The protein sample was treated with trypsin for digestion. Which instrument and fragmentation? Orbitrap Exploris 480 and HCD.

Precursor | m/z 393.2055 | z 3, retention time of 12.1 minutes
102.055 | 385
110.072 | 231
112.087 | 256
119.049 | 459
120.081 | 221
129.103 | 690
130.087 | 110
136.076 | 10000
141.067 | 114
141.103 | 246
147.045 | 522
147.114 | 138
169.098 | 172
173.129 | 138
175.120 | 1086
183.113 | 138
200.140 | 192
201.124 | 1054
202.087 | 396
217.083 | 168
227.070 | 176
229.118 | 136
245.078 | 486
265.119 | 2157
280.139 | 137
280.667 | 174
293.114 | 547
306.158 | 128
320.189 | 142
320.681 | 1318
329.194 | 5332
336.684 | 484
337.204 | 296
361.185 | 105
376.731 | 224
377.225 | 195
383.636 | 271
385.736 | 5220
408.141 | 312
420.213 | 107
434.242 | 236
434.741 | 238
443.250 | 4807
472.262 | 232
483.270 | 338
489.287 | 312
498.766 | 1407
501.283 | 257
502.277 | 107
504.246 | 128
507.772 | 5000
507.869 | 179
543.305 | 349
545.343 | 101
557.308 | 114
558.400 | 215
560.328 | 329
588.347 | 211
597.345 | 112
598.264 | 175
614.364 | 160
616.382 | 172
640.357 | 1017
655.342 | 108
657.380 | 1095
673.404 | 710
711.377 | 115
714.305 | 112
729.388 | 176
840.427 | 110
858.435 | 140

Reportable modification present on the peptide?
No, none to report.

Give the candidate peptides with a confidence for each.
YEDLPASARR
Conf.: 99%

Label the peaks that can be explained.
mz,ion
102.06,Imm-E
112.09,Imm-R-NH3
136.08,Imm-Y
141.10,int(PA-CO)
169.10,int(PA)
175.12,y1+
201.12,int(DL-CO)
217.08,int(ED-CO)
229.12,int(DL)
245.08,int(ED)
265.12,a2+
280.67,y5++
293.11,b2+
320.19,y6-H2O++
320.68,y6-NH3++
329.19,y6++
376.73,y7-H2O++
377.23,y7-NH3++
385.74,y7++
408.14,b3+
434.24,y8-H2O++
434.74,y8-NH3++
443.25,y8++
472.26,y4-NH3+
483.27,int(PASAR)
489.29,y4+
498.77,y9-H2O++
507.77,y9++
543.31,y5-NH3+
560.33,y5+
640.36,y6-NH3+
657.38,y6+

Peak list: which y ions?
y1, y4, y5, y6, y7, y8 and y9.

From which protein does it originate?
Adenylosuccinate synthetase (purA, A0A1M6D4E7, Desulfofundulus thermosubterraneus), residues 386 to 395.

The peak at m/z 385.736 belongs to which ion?
You are looking at y7++ at m/z 385.736, which corresponds to the last 7 residues (LPASARR), charge 2+.

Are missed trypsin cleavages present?
The number of missed sites is 1: after R9.